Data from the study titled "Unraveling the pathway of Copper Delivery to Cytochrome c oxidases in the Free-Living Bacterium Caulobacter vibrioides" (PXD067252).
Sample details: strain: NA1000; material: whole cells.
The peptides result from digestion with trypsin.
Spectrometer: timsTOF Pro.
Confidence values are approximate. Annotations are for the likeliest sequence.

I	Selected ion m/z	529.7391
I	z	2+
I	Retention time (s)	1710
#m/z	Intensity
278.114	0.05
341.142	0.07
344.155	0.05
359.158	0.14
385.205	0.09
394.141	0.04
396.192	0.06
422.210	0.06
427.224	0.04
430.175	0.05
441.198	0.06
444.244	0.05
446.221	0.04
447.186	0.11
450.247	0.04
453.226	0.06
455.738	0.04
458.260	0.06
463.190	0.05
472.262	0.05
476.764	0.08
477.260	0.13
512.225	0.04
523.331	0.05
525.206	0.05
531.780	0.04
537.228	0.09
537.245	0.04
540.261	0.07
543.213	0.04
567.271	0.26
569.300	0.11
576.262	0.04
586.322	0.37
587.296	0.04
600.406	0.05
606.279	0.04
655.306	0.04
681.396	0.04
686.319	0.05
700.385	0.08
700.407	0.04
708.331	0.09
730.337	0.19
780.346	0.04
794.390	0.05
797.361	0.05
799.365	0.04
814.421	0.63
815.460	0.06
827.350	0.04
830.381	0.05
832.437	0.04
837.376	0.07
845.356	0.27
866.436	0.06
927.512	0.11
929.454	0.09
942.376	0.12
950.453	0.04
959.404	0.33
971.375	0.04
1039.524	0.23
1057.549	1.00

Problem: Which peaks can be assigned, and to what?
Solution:
453.226	y3
567.271	y4
730.337	y5
845.356	y6
959.404	y7
827.350	y6-H2O
942.376	y7-NH3

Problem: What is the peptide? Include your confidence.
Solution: VNDYNFMR
Match probability: 99%

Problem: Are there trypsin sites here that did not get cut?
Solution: There are none.